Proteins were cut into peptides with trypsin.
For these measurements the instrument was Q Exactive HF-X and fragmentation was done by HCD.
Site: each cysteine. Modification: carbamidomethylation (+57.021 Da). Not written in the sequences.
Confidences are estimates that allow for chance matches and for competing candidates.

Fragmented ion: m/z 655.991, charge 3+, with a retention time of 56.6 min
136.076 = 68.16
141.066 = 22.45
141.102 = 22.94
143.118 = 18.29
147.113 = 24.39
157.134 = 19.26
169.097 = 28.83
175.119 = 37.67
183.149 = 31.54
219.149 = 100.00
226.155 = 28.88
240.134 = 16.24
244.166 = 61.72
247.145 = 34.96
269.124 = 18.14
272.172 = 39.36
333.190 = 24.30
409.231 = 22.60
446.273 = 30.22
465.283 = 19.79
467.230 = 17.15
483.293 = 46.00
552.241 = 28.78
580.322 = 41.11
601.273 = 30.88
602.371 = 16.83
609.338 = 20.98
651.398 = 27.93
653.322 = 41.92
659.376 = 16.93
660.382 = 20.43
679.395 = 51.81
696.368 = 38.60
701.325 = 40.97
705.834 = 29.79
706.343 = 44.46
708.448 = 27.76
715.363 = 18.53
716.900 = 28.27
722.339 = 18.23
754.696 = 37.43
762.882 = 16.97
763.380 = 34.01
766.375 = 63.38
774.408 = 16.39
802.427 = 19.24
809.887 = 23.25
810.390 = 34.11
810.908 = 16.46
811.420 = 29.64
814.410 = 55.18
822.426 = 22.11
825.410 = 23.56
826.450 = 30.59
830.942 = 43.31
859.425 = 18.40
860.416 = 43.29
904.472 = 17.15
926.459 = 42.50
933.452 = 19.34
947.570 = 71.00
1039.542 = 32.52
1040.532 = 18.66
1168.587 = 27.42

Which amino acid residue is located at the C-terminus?
Arginine (R).

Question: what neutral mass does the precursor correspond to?
1964.951 Da = 3 × (m/z − 1.00728).

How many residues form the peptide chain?
The peptide is 17 residues long.

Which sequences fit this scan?
  VFTSPEHELTESYITGR	0.99

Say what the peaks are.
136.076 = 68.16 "Y immonium"
141.066 = 22.45 "?"
141.102 = 22.94 "?"
143.118 = 18.29 "?"
147.113 = 24.39 "?"
157.134 = 19.26 "?"
169.097 = 28.83 "?"
175.119 = 37.67 "y(1)"
183.149 = 31.54 "?"
219.149 = 100.00 "a(2)"
226.155 = 28.88 "?"
240.134 = 16.24 "?"
244.166 = 61.72 "?"
247.145 = 34.96 "b(2)"
269.124 = 18.14 "?"
272.172 = 39.36 "?"
333.190 = 24.30 "y(3)"
409.231 = 22.60 "?"
446.273 = 30.22 "y(4)"
465.283 = 19.79 "?"
467.230 = 17.15 "?"
483.293 = 46.00 "?"
552.241 = 28.78 "?"
580.322 = 41.11 "?"
601.273 = 30.88 "?"
602.371 = 16.83 "?"
609.338 = 20.98 "y(5)"
651.398 = 27.93 "?"
653.322 = 41.92 "y(11)^2+"
659.376 = 16.93 "?"
660.382 = 20.43 "?"
679.395 = 51.81 "?"
696.368 = 38.60 "y(6)"
701.325 = 40.97 "?"
705.834 = 29.79 "?"
706.343 = 44.46 "?"
708.448 = 27.76 "?"
715.363 = 18.53 "?"
716.900 = 28.27 "?"
722.339 = 18.23 "?"
754.696 = 37.43 "?"
762.882 = 16.97 "?"
763.380 = 34.01 "?"
766.375 = 63.38 "y(13)^2+"
774.408 = 16.39 "?"
802.427 = 19.24 "?"
809.887 = 23.25 "y(14)^2+"
810.390 = 34.11 "y(14)^2+ iso1"
810.908 = 16.46 "?"
811.420 = 29.64 "?"
814.410 = 55.18 "?"
822.426 = 22.11 "?"
825.410 = 23.56 "y(7)"
826.450 = 30.59 "?"
830.942 = 43.31 "?"
859.425 = 18.40 "?"
860.416 = 43.29 "y(15)^2+"
904.472 = 17.15 "?"
926.459 = 42.50 "y(8)"
933.452 = 19.34 "?"
947.570 = 71.00 "?"
1039.542 = 32.52 "y(9)"
1040.532 = 18.66 "?"
1168.587 = 27.42 "y(10)"

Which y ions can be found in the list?
y1, y3, y4, y5, y6, y7, y8, y9, y10, y11, y13, y14 and y15.